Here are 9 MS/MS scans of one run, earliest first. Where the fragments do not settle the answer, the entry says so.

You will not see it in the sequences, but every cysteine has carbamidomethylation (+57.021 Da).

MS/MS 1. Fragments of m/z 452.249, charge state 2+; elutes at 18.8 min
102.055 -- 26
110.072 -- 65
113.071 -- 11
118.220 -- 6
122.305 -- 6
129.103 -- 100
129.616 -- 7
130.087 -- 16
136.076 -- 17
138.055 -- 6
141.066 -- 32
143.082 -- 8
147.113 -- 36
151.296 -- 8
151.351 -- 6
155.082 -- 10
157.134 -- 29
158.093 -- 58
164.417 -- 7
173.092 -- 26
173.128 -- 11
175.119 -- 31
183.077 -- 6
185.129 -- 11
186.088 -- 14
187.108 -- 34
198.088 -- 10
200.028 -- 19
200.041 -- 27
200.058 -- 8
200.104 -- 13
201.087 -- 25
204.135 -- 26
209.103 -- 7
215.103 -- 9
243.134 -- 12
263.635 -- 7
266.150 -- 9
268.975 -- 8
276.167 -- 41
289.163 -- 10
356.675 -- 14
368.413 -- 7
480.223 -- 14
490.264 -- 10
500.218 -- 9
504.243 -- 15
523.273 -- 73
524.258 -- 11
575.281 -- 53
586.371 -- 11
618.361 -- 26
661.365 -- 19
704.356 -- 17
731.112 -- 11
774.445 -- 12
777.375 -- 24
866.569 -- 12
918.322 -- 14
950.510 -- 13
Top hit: no peptide assigned
Neutral mass: 902.483 Da

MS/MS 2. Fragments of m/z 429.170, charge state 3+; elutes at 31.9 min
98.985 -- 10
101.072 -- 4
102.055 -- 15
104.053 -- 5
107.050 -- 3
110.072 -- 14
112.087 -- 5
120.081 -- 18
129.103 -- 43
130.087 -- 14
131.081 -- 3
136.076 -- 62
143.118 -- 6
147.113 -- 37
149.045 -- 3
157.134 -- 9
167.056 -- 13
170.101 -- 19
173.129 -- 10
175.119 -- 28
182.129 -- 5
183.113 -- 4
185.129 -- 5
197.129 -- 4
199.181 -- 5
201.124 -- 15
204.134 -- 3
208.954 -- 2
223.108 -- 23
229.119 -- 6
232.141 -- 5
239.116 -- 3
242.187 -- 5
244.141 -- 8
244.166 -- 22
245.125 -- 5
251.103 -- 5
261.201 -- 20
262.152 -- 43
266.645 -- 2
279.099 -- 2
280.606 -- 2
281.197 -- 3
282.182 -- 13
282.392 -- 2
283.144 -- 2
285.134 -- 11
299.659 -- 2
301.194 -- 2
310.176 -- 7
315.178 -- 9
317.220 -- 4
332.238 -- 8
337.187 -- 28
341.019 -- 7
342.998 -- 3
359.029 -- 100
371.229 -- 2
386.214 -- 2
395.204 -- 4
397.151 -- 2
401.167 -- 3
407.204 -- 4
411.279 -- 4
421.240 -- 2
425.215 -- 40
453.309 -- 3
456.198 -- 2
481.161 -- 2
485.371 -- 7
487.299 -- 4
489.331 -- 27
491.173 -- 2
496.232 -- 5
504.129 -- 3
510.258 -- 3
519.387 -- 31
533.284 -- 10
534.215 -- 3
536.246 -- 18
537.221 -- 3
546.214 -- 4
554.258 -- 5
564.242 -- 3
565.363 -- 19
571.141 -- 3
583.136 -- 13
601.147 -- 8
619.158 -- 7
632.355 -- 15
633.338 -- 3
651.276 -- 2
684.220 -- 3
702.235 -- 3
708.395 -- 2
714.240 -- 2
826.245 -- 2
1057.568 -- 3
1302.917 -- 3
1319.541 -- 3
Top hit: none found
Neutral mass: 1284.488 Da

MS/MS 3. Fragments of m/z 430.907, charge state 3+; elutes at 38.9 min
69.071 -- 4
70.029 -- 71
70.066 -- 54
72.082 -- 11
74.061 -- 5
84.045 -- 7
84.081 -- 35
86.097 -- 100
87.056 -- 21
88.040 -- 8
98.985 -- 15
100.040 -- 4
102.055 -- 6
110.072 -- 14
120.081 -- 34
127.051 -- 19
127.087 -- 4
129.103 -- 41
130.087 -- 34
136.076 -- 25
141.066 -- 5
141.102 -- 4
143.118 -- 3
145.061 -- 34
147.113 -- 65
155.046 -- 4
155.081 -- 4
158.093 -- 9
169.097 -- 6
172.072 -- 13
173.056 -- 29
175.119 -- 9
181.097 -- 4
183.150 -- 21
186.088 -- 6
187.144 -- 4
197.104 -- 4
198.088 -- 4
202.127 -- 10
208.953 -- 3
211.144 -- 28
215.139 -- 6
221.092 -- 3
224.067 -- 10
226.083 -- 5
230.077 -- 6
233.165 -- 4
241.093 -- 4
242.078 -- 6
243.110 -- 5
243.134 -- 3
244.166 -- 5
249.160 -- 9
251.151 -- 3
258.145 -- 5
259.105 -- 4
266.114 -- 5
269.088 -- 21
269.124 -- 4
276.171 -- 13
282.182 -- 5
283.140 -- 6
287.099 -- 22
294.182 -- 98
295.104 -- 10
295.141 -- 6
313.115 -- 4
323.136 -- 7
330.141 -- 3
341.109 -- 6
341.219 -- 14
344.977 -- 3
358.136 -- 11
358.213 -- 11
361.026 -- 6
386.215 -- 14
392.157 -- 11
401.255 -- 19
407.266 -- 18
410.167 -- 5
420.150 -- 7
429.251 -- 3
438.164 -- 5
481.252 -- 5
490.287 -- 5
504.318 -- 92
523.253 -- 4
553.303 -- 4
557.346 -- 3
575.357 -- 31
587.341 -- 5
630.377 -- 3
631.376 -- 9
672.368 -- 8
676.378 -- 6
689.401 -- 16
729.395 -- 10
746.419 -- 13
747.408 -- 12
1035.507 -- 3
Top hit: GPLHEGLPTLEK
Probability: 0.30
Next best: TKKENDAIPFK - 0.05; something else - 0.65
Neutral mass: 1289.699 Da
Assigned peaks under the best match: 86.097 -> imm(L/I), 147.113 -> y1, 70.066 -> imm(P), 129.103 -> y1-H2O, 84.081 -> imm(K-NH3), 130.087 -> y1-NH3, 110.072 -> imm(H), 84.045 -> imm(E-H2O), 102.055 -> imm(E), 258.145 -> y2-H2O, 587.341 -> y5, 74.061 -> y1^2, 490.287 -> y4, 155.081 -> b2, 127.087 -> a2

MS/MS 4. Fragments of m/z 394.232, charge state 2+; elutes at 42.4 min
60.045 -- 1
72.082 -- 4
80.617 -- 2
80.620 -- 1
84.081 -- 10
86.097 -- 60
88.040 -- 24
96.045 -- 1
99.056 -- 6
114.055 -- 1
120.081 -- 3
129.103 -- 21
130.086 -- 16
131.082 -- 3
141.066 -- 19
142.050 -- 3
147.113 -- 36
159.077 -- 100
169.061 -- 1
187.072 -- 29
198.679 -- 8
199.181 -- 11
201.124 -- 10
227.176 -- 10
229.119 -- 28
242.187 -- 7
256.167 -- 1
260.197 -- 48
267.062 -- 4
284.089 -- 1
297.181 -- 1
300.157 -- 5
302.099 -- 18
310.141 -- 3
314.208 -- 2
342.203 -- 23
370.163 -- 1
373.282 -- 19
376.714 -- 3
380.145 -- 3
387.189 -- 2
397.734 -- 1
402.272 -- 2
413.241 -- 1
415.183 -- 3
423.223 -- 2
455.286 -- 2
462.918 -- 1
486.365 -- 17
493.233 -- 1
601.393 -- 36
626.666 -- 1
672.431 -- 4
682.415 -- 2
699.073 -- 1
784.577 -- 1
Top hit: EGDIIIK
Probability: 0.85
Next best: something else - 0.15
Modified residues: none
Elemental formula: C35H62N8O12
Bonds covered: 5 of 6
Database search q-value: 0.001
Neutral mass: 786.449 Da
Assigned peaks: 159.077 -> a2, 86.097 -> imm(L/I), 260.197 -> y2, 601.393 -> y5, 147.113 -> y1, 187.072 -> b2, 229.119 -> int DI, 88.040 -> imm(D), 342.203 -> int DII, 129.103 -> y1-H2O, 373.282 -> y3, 302.099 -> b3, 486.365 -> y4, 130.086 -> y1-NH3, 199.181 -> int II-CO, 84.081 -> imm(K-NH3), 201.124 -> int DI-CO, 227.176 -> int II, 242.187 -> y2-H2O, 415.183 -> b4, 455.286 -> int DIII, 387.189 -> a4, 169.061 -> b2-H2O, 284.089 -> b3-H2O

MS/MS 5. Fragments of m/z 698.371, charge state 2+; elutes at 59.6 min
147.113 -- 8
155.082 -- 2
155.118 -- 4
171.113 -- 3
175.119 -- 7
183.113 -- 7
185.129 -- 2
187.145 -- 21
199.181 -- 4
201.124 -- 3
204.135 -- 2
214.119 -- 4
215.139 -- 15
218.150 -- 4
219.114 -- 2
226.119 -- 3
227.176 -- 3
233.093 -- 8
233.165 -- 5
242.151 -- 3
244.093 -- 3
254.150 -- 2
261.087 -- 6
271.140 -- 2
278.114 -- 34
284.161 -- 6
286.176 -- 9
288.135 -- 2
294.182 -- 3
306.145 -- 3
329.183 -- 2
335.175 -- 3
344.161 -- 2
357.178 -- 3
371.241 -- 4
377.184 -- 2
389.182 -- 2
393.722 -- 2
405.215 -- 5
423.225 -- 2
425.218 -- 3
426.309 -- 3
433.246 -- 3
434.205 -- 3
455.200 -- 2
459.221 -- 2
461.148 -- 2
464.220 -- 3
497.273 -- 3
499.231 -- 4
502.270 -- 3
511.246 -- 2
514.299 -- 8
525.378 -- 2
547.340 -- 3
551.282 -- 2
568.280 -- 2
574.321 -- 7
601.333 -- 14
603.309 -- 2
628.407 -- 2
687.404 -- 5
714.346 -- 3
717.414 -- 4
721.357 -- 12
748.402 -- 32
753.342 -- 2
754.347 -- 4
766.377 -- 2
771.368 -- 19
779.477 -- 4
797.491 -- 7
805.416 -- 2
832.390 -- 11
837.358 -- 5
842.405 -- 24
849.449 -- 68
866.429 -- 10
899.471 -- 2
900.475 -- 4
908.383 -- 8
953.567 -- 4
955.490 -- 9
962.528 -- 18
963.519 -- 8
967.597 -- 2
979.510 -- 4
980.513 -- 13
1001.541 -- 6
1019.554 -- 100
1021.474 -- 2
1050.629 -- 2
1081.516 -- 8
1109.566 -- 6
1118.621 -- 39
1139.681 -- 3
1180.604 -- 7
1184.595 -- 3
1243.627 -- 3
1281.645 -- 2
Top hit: TLAFIQGSLEMGK picked at isotope +1
Probability: 0.85
Next best: something else - 0.15
Modified residues: none
Elemental formula: C62H103N15O19S
Bonds covered: 8 of 12
Neutral mass: 1394.727 Da (M+1 peak)
Assigned peaks: 187.145 -> a2, 215.139 -> b2, 721.357 -> y7, 832.390 -> y8-NH3, 286.176 -> b3, 147.113 -> y1, 1180.604 -> y11, 1109.566 -> y10, 433.246 -> b4, 335.175 -> y3, 464.220 -> y4, 204.135 -> y2
Probable second peptide in the scan: KAIIVGAGSLGTALAGYQEFK [z=3] - 294.182 -> y2, 423.225 -> y3, 426.309 -> b4, 525.378 -> b5, 551.282 -> y4, 714.346 -> y5, 771.368 -> y6, 797.491 -> b9, 842.405 -> y7, 955.490 -> y8, 967.597 -> b11, 1139.681 -> b13, 1184.595 -> y11

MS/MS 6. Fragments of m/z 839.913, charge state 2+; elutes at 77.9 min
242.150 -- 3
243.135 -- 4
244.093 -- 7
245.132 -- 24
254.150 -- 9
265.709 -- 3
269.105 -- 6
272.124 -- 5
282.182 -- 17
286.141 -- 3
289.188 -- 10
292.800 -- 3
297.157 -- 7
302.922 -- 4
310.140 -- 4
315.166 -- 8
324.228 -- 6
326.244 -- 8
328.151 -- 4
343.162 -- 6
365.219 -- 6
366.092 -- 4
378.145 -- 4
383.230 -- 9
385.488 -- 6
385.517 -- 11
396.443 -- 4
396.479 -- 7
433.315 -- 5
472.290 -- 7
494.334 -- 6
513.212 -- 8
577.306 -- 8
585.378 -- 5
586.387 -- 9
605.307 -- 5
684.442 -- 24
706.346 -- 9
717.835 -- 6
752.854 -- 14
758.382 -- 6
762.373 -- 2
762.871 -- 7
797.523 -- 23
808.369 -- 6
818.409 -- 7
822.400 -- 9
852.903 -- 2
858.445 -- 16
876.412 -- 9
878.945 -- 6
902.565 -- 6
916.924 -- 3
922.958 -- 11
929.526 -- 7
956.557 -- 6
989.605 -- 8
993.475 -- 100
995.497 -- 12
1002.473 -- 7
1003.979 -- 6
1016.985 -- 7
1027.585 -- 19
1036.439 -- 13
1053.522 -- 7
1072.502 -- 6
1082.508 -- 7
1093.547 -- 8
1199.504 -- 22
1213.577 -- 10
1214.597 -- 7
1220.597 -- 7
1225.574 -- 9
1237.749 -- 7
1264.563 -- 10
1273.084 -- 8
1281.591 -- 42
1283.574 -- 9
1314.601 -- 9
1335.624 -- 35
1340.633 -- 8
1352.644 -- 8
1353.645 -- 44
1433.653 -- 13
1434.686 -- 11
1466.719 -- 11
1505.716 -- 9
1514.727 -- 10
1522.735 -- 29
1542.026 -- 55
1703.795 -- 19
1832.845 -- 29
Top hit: MIVDGAVGMVEMALDK
Probability: 0.75
Next best: something else - 0.25
Neutral mass: 1677.811 Da
Assigned peaks: 993.475 -> y9, 1335.624 -> y13, 245.132 -> b2, 1434.686 -> y14, 1514.727 -> b15-H2O, 706.346 -> y6, 577.306 -> y5, 1220.597 -> y12

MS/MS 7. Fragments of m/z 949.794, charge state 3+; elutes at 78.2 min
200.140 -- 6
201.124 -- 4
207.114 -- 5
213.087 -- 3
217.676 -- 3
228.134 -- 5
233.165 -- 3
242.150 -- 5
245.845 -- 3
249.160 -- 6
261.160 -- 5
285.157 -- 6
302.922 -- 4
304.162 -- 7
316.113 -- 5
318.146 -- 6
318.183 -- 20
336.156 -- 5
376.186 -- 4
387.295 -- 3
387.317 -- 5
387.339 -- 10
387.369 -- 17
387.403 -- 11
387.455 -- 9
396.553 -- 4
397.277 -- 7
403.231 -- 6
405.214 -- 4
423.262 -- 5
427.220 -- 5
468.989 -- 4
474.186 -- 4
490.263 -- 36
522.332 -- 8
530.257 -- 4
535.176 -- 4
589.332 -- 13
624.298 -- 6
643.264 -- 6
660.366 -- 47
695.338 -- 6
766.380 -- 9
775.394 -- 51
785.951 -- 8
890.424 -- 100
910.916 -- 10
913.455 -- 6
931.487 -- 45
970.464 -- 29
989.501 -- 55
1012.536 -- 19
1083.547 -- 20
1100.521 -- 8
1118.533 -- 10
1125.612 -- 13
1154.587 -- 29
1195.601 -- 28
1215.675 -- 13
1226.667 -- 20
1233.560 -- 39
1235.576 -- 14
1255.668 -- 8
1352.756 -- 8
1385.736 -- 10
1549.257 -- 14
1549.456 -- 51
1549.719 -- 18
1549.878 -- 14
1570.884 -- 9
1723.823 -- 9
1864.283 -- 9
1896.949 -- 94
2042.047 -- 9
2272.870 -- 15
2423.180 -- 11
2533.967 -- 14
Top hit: unknown
Neutral mass: 2846.360 Da
Several fragments fit a peptide of similar m/z: GLFLDSVYLQQNSFDEVDDAVSVER [z=3] - 304.162 -> y2, 318.183 -> b3, 403.231 -> y3, 490.263 -> y4, 589.332 -> y5, 660.366 -> y6, 775.394 -> y7, 890.424 -> y8, 1118.533 -> y10, 1233.560 -> y11

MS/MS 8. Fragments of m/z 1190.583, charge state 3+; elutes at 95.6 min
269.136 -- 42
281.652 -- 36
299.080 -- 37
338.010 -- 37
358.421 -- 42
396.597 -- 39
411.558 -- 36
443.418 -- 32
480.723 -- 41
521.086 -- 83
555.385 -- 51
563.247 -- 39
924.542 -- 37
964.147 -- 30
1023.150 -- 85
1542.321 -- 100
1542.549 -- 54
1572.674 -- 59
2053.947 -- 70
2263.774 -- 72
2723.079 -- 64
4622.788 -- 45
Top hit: no reliable match
Neutral mass: 3568.727 Da

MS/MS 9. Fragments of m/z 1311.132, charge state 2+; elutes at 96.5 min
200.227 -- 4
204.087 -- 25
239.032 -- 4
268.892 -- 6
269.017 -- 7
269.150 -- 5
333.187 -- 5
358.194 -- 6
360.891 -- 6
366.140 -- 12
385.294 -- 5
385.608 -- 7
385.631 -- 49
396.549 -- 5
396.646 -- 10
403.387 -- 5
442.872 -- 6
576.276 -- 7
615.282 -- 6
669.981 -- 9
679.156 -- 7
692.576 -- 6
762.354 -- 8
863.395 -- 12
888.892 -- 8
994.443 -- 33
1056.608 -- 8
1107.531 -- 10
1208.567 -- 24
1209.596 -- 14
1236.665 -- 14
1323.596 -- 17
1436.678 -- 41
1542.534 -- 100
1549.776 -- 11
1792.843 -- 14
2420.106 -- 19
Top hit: none found
Neutral mass: 2620.249 Da

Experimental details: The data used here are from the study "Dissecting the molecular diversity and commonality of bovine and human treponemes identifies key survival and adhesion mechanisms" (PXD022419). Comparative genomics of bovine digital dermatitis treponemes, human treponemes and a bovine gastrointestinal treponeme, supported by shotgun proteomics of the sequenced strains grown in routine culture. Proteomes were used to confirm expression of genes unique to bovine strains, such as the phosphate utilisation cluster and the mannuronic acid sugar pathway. Recorded for this sample: organism: Treponema phagedenis; material: cell pellet. Protein digestion was performed with trypsin. Instrument of acquisition: Q Exactive.